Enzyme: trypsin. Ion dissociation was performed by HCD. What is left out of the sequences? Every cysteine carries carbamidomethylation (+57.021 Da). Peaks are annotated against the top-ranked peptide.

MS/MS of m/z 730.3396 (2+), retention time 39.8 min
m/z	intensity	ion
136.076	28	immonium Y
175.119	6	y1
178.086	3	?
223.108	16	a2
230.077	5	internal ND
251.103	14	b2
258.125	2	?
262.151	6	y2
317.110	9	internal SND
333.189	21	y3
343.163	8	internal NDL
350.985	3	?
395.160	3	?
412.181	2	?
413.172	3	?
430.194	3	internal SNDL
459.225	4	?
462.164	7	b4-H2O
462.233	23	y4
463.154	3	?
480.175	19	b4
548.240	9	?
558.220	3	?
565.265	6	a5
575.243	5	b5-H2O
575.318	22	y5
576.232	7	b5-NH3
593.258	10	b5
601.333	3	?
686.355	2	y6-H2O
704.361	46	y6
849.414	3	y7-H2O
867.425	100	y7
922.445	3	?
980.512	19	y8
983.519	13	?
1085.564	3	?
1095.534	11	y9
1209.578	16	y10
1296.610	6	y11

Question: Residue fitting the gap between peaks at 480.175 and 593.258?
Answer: Here the gap is 113.083, a match for leucine or isoleucine (L/I) with its residue mass of 113.084.

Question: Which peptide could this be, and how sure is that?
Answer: YSNDLYELQ[+0.9840]ASR 99%

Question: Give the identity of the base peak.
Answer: The annotation at m/z 867.425 is y7, which stands for the last 7 residues (YELQASR), charge 1+.